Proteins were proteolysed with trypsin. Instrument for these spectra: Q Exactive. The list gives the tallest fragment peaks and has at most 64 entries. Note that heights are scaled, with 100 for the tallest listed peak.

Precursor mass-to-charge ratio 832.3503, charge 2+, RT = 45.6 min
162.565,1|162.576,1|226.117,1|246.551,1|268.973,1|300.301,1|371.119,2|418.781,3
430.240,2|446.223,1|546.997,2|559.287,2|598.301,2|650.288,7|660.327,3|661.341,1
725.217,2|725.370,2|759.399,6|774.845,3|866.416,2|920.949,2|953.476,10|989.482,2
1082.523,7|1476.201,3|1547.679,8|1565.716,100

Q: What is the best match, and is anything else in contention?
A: DS[Phospho]ADLEGHVTESAPR
Confidence in the match: secure, 99%
Runners-up: nothing close

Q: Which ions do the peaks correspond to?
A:
371.12  b4-H3PO4
430.24  y4
559.29  y5
598.30  y11++
660.33  y6
759.40  y7
774.85  y14++
953.48  y9
1082.52  y10

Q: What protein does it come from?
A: Caskin-1 isoform X1 (caskin1, A0A6P6JLB9, Carassius auratus), residues 1295 to 1309.

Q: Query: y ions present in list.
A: y4, y5, y6, y7, y9, y10, y11 and y14.

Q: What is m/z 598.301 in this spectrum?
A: m/z 598.301: y11++, the last 11 residues (LEGHVTESAPR), charge 2+.